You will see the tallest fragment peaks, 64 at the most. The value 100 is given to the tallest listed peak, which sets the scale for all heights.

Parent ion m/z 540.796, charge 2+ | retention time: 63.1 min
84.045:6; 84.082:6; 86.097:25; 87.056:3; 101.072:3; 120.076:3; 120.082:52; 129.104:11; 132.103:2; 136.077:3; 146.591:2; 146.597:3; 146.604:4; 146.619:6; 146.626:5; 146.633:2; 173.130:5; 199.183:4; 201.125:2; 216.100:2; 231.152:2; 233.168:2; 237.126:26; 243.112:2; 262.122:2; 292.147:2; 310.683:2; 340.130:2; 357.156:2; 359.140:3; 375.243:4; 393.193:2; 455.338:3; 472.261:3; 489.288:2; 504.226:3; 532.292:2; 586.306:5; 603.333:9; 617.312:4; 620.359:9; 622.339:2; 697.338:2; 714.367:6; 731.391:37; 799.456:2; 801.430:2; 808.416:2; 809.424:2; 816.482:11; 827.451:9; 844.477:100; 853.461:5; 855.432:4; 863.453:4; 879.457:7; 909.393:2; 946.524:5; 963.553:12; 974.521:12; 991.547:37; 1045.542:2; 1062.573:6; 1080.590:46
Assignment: KVFNNQLFA (confidence 99%)
Elemental formula: C51H77N13O13
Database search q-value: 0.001
Order not shown by the fragments: K1-F3
Annotation: 844.48: b7; 120.08: immonium F; 1080.59: p; 731.39: b6; 991.55: b8; 237.13: y2; 86.10: immonium L/I; 963.55: a8; 974.52: b8-NH3; 816.48: a7; 827.45: b7-NH3; 603.33: b5; 84.08: immonium K-NH3; 714.37: b6-NH3; 84.05: immonium Q-NH3; 586.31: b5-NH3; 375.24: b3; 504.23: internal-FNNQ; 472.26: b4-NH3; 87.06: immonium N; 101.07: immonium Q; 489.29: b4; 532.29: p-NH3^2+; 262.12: internal-FN; 357.16: internal-NNQ; 243.11: internal-NQ

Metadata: Sample from Homo sapiens. Experimental condition: run type: fraction series; strain: SK-N-MC expressing HLA-A*02:01; material: cells; health: Ewing sarcoma; treatment: untreated; extract: HLA class I peptides (bb7.2 immunoprecipitation); fraction: 2. No enzymatic digestion preceded the measurement of these peptides. Instrument for these spectra: Orbitrap Fusion.